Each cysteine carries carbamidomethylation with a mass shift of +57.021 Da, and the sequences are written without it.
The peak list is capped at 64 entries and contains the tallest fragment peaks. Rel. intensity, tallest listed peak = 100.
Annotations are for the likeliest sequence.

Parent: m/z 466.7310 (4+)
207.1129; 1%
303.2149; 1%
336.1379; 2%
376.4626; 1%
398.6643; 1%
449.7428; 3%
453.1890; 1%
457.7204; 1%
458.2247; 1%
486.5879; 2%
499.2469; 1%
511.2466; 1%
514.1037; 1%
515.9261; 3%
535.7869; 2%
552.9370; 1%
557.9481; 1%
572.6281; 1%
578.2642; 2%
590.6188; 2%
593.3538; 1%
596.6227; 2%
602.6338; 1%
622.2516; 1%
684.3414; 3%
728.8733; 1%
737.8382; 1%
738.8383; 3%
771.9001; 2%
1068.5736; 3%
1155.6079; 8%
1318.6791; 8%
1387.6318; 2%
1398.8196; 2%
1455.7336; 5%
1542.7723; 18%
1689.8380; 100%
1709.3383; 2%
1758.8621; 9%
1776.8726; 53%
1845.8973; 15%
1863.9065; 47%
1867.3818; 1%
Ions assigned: 303.2149: y_2, 684.3414: y_5, 449.7428: y_6++, 1068.5736: y_8, 1155.6079: y_9, 1318.6791: y_10, 1455.7336: y_11, 1542.7723: y_12, 771.9001: y_12++, 1689.8380: y_13, 1776.8726: y_14, 398.6643: b_7++, 1758.8621: y_14-H2O, 1863.9065: precursor
Top hit: SSFSHYSGLK(+86.04)HEDKR (prob. 90%)
Mods: hydroxyisobutyrylation on K10
Elemental formula: C81H122N24O27
Mass error: +2.0 ppm
Cleavages seen: 10 of 14
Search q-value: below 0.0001
Protein match: SERPINE1 mRNA-binding protein 1 (Serbp1, Q9CY58)
Species: Mus musculus

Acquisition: Sampled organism(s): Mus musculus. The sample: material: kidney. The protein sample was treated with trypsin for digestion. The instrument in this experiment was timsTOF Pro. Where isotope peaks gave a fragment's charge, it was converted to its singly charged m/z.